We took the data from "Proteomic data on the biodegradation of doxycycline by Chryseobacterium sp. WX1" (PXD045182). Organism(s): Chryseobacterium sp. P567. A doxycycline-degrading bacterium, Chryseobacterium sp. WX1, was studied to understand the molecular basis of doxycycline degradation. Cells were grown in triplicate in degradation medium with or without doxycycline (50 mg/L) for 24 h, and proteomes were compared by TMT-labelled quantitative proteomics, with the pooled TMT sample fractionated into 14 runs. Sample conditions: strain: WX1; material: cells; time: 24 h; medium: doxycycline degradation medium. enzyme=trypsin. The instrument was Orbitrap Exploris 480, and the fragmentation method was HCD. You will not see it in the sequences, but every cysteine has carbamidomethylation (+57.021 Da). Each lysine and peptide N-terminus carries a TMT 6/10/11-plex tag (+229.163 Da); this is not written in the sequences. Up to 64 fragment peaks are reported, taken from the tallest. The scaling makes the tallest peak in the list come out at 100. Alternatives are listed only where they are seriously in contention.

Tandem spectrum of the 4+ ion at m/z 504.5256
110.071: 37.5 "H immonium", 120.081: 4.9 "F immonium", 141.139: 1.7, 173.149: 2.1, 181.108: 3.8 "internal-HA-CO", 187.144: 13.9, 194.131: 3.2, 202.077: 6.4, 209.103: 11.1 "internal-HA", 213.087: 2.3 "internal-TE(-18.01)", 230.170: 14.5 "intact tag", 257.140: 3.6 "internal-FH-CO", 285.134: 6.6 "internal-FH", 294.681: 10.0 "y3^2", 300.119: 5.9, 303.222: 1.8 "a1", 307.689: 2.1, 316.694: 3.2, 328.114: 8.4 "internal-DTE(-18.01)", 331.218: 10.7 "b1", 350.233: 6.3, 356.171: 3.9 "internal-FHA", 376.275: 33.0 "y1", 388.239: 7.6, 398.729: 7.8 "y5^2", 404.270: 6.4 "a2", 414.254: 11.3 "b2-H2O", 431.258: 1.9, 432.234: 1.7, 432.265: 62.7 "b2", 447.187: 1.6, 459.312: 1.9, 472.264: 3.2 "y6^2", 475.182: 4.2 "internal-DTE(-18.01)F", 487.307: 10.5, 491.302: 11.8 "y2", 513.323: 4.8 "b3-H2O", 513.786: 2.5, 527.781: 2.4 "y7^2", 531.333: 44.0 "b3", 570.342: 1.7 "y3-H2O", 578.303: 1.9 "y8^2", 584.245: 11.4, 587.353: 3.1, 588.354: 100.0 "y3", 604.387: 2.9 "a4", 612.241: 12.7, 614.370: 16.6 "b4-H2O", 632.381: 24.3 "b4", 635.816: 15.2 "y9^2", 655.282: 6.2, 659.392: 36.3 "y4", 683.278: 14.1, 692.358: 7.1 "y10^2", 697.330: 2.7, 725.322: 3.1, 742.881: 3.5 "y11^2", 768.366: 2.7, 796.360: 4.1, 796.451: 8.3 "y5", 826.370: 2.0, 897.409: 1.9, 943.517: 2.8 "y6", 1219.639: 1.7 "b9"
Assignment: TTVTLDTE(-18.01)FHAPDK
ID confidence: weak
Next best: TTVTLDT(-18.01)EFHAPDK (very weak)
Neutral mass: 2014.073 Da